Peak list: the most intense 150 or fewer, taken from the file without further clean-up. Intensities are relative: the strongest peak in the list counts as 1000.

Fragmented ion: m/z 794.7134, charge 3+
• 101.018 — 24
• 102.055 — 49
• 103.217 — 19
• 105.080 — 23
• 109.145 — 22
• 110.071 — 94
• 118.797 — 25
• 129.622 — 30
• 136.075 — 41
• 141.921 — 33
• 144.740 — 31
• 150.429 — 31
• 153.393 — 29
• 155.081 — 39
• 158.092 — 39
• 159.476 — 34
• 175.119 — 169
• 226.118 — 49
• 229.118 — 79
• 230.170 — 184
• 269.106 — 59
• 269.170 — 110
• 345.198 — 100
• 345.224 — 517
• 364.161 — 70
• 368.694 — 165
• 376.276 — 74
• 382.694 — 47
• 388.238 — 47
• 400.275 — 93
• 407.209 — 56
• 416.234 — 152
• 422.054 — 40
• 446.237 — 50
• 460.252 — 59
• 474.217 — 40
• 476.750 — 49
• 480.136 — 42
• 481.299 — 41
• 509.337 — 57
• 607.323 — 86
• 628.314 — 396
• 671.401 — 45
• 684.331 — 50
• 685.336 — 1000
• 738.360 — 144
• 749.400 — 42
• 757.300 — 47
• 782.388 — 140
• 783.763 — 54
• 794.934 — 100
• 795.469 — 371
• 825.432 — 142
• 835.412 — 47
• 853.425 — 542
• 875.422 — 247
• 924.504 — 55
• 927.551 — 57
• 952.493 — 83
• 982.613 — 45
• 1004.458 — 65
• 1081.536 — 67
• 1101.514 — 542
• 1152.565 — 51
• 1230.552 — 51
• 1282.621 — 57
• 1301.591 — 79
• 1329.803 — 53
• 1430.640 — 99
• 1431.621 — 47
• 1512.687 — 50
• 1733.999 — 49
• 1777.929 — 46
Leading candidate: [+229.1629]-DAPDGPAVEAEPEHMFDGLR
Conf.: 99%
Modifications: a TMT 6/10/11-plex tag on the N-terminus
Mass error: +1.0 ppm
Share of listed intensity explained: 72%
Bonds covered: 17 of 19
Protein's organism: Canis lupus
Measured neutral mass: 2381.118 Da
Order not shown by the fragments: P3-D4, G18-L19
Annotation: y1 at 175.119; y3 at 345.224; y4 at 460.252; y5 at 607.323; y6 at 738.360; y7 at 875.422; y8 at 1004.458; y9 at 1101.514; y10 at 1230.552; y11 at 1301.591; y12 at 1430.640; b1 at 345.198; b2 at 416.234; b4 at 628.314; b5 at 685.336; b6 at 782.388; b7 at 853.425; b8 at 952.493; b9 at 1081.536; b10 at 1152.565; y1-NH3 at 158.092; y13-NH3 at 1512.687; b7-H2O at 835.412; a2 at 388.238; a7 at 825.432; a8 at 924.504; GP internal at 155.081; GPA internal at 226.118; VE internal at 229.118; HM internal at 269.106; PEH internal at 364.161; PEHMFD internal at 757.300; imm E at 102.055; imm H at 110.071; whole tag at 230.170

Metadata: The biological material was derived from Canis lupus familiaris. Conditions of this sample: strain: MDCK-II. Proteins were proteolysed with trypsin. MS/MS acquired on Orbitrap Fusion Lumos.